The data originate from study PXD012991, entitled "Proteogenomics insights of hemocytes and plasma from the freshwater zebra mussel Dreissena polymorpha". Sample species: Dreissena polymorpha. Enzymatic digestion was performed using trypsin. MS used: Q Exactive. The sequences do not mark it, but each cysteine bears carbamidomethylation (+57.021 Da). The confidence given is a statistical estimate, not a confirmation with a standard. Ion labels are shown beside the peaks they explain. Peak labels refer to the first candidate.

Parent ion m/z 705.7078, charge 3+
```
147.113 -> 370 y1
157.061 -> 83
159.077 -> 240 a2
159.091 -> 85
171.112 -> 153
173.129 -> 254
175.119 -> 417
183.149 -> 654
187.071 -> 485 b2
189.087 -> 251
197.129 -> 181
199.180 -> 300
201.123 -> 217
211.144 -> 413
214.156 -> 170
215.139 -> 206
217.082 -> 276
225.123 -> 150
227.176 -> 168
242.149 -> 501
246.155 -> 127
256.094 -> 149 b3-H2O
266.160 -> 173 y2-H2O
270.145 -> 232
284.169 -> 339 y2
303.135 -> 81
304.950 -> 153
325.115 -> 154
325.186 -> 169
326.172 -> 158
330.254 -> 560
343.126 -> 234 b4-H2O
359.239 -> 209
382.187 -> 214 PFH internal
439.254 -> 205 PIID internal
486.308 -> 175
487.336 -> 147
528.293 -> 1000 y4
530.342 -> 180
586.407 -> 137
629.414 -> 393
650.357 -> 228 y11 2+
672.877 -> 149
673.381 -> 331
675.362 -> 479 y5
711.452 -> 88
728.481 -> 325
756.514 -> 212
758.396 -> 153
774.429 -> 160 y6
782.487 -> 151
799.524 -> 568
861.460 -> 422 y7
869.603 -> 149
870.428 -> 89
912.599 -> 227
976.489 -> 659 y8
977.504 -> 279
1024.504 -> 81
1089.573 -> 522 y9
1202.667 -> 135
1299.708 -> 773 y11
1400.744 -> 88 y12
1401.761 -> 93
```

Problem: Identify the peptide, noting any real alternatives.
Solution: ADSSLQLTPIIDSVFPFHK
Confidence: secure, 99%

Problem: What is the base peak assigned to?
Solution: Ion: y4. m/z: 528.293. Corresponds to the last 4 residues (PFHK), charge 1+.

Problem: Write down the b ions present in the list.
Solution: b2.

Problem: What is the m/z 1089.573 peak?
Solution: m/z 1089.573 is assigned as y9, that is, the last 9 residues (IDSVFPFHK), charge 1+.

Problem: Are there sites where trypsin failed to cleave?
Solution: No, none.